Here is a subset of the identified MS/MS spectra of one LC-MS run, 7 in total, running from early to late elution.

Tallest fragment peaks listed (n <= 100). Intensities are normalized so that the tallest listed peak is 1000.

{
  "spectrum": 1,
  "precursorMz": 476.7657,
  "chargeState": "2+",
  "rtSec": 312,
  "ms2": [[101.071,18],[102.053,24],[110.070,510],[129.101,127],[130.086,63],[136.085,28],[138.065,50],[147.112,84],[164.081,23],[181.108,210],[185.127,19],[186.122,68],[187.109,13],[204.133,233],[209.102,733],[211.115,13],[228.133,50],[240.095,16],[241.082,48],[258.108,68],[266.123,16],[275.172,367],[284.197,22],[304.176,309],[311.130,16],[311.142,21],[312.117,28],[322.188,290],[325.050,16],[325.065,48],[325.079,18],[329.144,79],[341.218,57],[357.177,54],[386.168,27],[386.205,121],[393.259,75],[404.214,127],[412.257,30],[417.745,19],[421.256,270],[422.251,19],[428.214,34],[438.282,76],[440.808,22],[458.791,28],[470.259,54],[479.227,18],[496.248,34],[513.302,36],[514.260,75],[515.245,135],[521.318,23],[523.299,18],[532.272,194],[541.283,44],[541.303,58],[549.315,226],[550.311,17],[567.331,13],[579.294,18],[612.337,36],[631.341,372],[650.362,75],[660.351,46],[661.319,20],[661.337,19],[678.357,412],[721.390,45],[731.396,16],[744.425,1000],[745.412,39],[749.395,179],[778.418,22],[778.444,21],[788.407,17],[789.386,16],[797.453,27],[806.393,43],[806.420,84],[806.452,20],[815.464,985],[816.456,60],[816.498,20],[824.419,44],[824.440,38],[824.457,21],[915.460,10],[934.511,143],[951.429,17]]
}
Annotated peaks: 147.112: y1+ +K; 204.133: y2+ +G; 275.172: y3+ +A; 404.214: y4+ +E; 532.272: y5+ +Q; 631.341: y6+ +V; 744.425: y7+ +L; 815.464: y8+ +A; 209.102: b2+ +HA; 322.188: b3+ +L; 421.256: b4+ +V; 549.315: b5+ +Q; 678.357: b6+ +E; 749.395: b7+ +A; 806.420: b8+ +G; 129.101: y1-H2O+; 130.086: y1-NH3+; 186.122: y2-H2O+; 187.109: y2-NH3+; 386.205: y4-H2O+; 514.260: y5-H2O+; 515.245: y5-NH3+; 797.453: y8-H2O+; 304.176: b3-H2O+; 660.351: b6-H2O+; 661.337: b6-NH3+; 788.407: b8-H2O+; 789.386: b8-NH3+; 181.108: a2+; 393.259: a4+; 521.318: a5+; 650.362: a6+; 778.418: a8+; 185.127: internal AL; 228.133: internal VQ; 258.108: internal QE; 284.197: internal ALV; 329.144: internal QEA; 341.218: internal LVQ; 357.177: internal VQE; 386.168: internal QEAG; 412.257: internal ALVQ; 428.214: internal VQEA; 470.259: internal LVQE; 101.071: imm. Q; 110.070: imm. H
Shortlist:
#1 HALVQEAGK (prob. 99%)
Backbone bonds with an ion: 8 of 8; Species: Pseudomonas syringae

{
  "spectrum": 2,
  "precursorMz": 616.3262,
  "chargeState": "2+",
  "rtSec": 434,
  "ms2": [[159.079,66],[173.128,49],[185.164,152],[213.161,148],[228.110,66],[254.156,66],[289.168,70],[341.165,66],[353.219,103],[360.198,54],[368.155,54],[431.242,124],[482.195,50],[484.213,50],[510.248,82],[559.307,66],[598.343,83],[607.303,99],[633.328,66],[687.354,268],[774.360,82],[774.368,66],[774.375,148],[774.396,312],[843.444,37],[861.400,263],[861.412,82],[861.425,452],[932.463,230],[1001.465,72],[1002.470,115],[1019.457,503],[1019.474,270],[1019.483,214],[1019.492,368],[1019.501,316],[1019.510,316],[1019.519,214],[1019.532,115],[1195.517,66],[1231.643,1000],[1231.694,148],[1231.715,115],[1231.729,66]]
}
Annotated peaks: 289.168: y2+ +NR; 360.198: y3+ +A; 431.242: y4+ +A; 687.354: y7+ +AGQ; 774.375: y8+ +S; 861.412: y9+ +S; 932.463: y10+ +A; 1019.483: y11+ +S; 510.248: y11++; 213.161: b2+ +VL; 1001.465: y11-H2O+; 1002.470: y11-NH3+; 353.219: b4-H2O+; 185.164: a2+; 1231.643: precursor+
Shortlist:
#1 VLSASSAGQAANR (prob. 99%)
Backbone bonds with an ion: 8 of 12; Species: Pseudomonas syringae

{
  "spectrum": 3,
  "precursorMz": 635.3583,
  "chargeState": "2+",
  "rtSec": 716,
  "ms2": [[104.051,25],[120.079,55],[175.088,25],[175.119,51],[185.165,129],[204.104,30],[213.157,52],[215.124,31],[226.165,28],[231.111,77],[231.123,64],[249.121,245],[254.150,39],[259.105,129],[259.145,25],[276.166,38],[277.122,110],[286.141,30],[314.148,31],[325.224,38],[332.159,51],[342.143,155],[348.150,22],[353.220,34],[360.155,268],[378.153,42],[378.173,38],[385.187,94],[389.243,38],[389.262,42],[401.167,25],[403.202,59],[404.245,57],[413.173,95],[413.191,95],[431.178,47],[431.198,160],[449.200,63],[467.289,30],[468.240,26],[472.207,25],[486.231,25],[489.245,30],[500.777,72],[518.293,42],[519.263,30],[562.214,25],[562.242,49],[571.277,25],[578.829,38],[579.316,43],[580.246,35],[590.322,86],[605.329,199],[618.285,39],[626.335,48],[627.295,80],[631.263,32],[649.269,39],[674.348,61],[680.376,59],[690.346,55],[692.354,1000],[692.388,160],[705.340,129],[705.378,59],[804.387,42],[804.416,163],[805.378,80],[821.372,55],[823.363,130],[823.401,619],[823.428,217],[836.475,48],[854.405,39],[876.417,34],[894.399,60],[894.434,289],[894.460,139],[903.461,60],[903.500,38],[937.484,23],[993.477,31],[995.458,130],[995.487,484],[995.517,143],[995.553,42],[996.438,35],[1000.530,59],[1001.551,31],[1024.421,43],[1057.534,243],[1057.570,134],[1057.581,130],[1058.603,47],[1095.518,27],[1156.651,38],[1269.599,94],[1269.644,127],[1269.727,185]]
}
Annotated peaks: 404.245: y4+; 590.322: y6+ +AD; 705.340: y7+ +D; 804.416: y8+ +V; 903.461: y9+ +V; 1000.530: y10+ +P; 500.777: y10++; 1057.570: y11+ +G; 213.157: b2+ +IV; 185.165: a2+
Shortlist:
#1 IVGPVVDADGISK (prob. 90%)
Backbone bonds with an ion: 7 of 12

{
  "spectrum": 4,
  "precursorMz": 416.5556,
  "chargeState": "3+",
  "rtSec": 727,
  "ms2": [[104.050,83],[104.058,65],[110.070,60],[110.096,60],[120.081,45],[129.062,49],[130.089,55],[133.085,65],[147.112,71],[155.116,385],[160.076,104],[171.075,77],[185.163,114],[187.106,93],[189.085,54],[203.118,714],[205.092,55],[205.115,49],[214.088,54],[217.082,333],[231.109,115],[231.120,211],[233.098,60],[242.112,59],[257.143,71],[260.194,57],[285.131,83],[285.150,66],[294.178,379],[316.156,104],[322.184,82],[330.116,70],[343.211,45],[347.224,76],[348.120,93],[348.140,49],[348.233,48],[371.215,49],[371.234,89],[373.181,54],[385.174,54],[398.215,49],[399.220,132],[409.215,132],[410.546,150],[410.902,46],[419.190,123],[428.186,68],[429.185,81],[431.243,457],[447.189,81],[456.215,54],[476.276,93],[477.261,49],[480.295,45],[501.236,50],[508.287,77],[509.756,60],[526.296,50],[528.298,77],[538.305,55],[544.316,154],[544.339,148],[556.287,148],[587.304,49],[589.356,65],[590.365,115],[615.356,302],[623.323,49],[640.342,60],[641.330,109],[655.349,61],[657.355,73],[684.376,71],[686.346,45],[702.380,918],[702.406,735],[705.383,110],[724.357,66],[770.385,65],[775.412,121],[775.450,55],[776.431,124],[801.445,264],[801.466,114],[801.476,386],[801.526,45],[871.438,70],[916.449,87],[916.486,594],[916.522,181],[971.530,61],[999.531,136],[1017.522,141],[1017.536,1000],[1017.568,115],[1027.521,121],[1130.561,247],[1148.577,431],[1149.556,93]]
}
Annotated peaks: 147.112: y1+ +K; 294.178: y2+ +F; 431.243: y3+ +H; 544.316: y4+ +L; 615.356: y5+ +A; 702.406: y6+ +S; 801.466: y7+ +V; 916.486: y8+ +D; 1017.536: y9+ +T; 1148.577: y10+ +M; 231.120: b2+ +VM; 447.189: b4+ +TD; 684.376: y6-H2O+; 999.531: y9-H2O+; 1130.561: y10-H2O+; 429.185: b4-H2O+; 203.118: a2+; 410.546: precursor-H2O+++; 187.106: internal VS; 189.085: internal TD-CO; 217.082: internal TD; 348.120: internal MTD; 110.070: imm. H; 120.081: imm. F
Shortlist:
#1 VMTDVSALHFK (prob. 99%)
Backbone bonds with an ion: 10 of 10; Species: Pseudomonas syringae

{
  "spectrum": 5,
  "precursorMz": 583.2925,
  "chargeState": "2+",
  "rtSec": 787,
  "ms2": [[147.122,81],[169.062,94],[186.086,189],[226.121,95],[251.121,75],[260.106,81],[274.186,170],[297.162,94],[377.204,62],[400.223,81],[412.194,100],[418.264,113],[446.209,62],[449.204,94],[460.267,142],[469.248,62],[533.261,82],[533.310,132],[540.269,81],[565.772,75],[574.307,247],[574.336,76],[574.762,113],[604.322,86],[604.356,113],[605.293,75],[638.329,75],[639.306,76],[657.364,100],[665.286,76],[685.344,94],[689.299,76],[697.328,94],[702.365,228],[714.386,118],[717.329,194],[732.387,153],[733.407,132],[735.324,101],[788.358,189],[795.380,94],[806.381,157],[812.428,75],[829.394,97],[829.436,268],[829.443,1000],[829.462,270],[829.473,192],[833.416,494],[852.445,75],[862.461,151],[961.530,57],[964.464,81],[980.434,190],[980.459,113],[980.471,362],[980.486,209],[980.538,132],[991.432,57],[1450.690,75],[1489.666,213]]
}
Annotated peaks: 274.186: y2+ +VR; 460.267: y3+ +W; 574.307: y4+ +N; 702.365: y5+ +Q; 980.471: y7+ +FM; 186.086: b2+ +GQ; 991.432: b8+; 685.344: y5-NH3+; 169.062: b2-NH3+; 574.762: precursor-NH3++
Shortlist:
#1 GQFMQNWVR (prob. 99%)
Backbone bonds with an ion: 6 of 8

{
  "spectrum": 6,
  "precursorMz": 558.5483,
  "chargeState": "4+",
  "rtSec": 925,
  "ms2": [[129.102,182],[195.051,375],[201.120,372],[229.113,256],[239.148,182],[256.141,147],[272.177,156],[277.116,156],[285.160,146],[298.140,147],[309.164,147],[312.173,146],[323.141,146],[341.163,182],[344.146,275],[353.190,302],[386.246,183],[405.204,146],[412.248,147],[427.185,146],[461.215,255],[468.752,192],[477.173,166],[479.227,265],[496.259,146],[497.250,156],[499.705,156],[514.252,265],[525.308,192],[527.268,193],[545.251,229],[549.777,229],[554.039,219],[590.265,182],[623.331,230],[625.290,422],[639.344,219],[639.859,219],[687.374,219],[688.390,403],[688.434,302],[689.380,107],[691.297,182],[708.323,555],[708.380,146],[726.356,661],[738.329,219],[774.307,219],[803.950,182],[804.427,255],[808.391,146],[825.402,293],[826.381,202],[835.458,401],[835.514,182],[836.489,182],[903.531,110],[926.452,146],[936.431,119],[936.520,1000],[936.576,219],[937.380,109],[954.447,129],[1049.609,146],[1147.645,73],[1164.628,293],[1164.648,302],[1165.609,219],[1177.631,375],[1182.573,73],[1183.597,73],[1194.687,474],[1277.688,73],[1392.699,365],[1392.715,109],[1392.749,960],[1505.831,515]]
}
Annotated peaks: 688.390: y6+; 835.458: y7+ +F; 936.520: y8+ +T; 468.752: y8++; 1049.609: y9+ +I; 525.308: y9++; 1164.628: y10+ +D; 1277.688: y11+ +L; 1392.749: y12+ +D; 1505.831: y13+ +L; 803.950: y14++ +T; 309.164: b4+; 625.290: b7+ +TSQ; 726.356: b8+ +T; 954.447: b10+ +LD; 1182.573: b12+ +LD; 129.102: y1-H2O+; 386.246: y3-NH3+; 479.227: b6-H2O+; 708.323: b8-H2O+; 936.431: b10-H2O+; 554.039: precursor-H2O++++; 344.146: internal DLD
Shortlist:
#1 GPGPTSQTLDLDITFEGVQKK (prob. 90%)
Backbone bonds with an ion: 10 of 20

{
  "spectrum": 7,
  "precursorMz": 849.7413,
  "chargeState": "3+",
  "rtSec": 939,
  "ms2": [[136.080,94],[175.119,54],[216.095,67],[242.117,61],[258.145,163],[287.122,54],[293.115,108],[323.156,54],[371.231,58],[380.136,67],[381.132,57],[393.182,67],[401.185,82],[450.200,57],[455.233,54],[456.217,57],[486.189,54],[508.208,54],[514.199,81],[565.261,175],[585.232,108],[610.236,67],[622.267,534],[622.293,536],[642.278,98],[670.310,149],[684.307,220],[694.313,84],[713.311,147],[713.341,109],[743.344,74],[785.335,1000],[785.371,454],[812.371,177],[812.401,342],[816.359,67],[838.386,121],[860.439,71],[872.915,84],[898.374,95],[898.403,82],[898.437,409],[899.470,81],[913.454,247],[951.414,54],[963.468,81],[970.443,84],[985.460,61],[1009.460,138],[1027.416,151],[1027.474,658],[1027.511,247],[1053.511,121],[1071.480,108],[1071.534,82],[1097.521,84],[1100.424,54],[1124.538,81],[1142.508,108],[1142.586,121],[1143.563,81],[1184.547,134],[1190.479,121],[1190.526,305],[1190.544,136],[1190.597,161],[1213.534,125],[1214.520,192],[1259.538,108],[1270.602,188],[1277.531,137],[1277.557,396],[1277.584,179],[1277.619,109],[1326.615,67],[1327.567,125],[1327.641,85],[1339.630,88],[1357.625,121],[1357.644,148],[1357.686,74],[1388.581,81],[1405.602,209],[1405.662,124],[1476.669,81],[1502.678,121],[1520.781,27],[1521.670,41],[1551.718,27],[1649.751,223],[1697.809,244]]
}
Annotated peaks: 175.119: y1+ +R; 565.261: y4+ +C(cam)MV; 785.335: y6+ +YG; 393.182: y6++; 898.437: y7+ +I; 1027.474: y8+ +E; 1190.526: y9+ +Y; 1277.557: y10+ +S; 1405.602: y11+ +Q; 1476.669: y12+ +A; 456.217: b4+; 642.278: b5+ +W; 812.401: b7+ +AV; 913.454: b8+ +T; 1270.602: b12+; 1357.644: b13+ +S; 1649.751: b15+ +YE; 963.468: b17++ +IY; 1009.460: y8-H2O+; 1259.538: y10-H2O+; 1388.581: y11-NH3+; 694.313: y11-H2O++; 1053.511: b10-H2O+; 1124.538: b11-H2O+; 1339.630: b13-H2O+; 670.310: b13-H2O++; 1502.678: b14-H2O+; 816.359: b15-H2O++; 872.915: b16-H2O++; 258.145: internal VTG; 293.115: internal YE; 450.200: internal AQSY; 508.208: internal QSYE; 514.199: internal PDDW; 585.232: internal PDDWA
Shortlist:
#1 KPDDWAVTGTAQSYEIYGC(cam)MVR (prob. 99%)
Backbone bonds with an ion: 14 of 21

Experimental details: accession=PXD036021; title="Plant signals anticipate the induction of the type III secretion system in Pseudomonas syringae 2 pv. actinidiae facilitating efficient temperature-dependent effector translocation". Sample source (organism): Pseudomonas syringae. Culture supernatants concentrated (3 kDa), acetone precipitated, solubilized in urea/thiourea/CHAPS, trypsin digested; micro-LC C18, TripleTOF 5600+, DDA and DIA (SWATH) label-free. The protease used was trypsin. Which instrument? TripleTOF 5600.